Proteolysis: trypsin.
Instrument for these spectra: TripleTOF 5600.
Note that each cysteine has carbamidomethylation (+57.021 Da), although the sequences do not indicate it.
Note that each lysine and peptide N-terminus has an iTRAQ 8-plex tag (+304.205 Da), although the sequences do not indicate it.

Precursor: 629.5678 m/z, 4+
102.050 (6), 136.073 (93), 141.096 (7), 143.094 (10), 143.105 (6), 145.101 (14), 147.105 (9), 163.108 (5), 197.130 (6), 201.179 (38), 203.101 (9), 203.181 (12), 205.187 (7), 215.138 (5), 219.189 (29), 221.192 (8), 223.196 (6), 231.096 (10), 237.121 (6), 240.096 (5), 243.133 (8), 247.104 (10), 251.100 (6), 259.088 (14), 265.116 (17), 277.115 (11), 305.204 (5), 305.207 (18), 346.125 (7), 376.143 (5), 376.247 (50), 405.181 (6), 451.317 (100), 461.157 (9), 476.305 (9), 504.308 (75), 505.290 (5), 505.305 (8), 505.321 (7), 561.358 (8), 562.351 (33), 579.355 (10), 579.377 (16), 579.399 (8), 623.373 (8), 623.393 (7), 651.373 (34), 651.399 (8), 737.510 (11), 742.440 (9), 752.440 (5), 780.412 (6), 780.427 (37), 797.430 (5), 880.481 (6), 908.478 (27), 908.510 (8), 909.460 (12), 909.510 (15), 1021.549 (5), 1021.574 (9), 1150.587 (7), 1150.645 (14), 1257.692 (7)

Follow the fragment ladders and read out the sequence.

The precursor at m/z 629.5678, charge 4+, has a neutral mass of 2514.242 Da.

For the y series, read from the C-terminus and start from water plus a proton (19.018):
y1 451.317: +432.299 = K(+304.21)
y2 579.377: +128.060 = Q
y3 742.440: +163.063 = Y
Delta (MH+ - last y): 1772.81 = an unassigned stretch

b series read N-terminus first; origin at a proton (1.007):
b1 376.247: +375.240 = A with the terminal +304.21
b2 504.308: +128.061 = Q
b3 651.373: +147.065 = F
b4 780.412: +129.039 = E
b5 908.478: +128.066 = Q
b6 1021.574: +113.096 = L/I

Across the two ladders, b 1021.574 to the complement of y 742.440: 752.24 = an unassigned stretch

Partial sequence: AQFEQL[752.24]YQK. L stands for leucine or isoleucine, which have the same mass.

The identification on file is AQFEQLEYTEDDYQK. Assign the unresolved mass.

EYTEDD accounts for the 752.24 gap (calc. 752.250).
Whole peptide: calculated 2514.238 Da, measured 2514.242.

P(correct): 0.99
Annotation: Y immonium 136.07, internal-TE-CO 203.10, internal-LE-CO 215.14, internal-TE 231.10, internal-YT-CO 237.12, internal-LE 243.13, internal-YT 265.12, internal-TED 346.13, b1 376.25, y1 451.32, a2 476.31, b2 504.31, y2-NH3 562.35, y2 579.38, a3 623.37, b3 651.37, y3 742.44, b4 780.41, a5 880.48, b5 908.48, b6 1021.57, b7 1150.59